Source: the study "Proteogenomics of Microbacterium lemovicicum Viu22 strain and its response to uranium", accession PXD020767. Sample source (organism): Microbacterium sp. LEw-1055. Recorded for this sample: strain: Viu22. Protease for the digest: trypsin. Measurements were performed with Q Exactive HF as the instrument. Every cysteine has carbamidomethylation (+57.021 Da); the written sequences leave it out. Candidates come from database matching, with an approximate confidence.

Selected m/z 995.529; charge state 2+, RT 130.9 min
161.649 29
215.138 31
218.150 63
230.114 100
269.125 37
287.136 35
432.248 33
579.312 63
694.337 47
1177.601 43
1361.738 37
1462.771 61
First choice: TQGGAITLAALEVADFVDAK (confidence 0.90)
Calculated mass: 1989.0419 Da | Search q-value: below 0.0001 | Neutral mass: 1989.043 Da | Order not fixed by the main ion series: T1-Q2, G4-I6, L8-A9, A10-A14, V17-D18, A19-K20
Assignments:
161.649 29 none
215.138 31 int IT
218.150 63 y2
230.114 100 b2
269.125 37 b3-H2O
287.136 35 b3
432.248 33 y4
579.312 63 y5
694.337 47 y6
1177.601 43 y11
1361.738 37 y13
1462.771 61 y14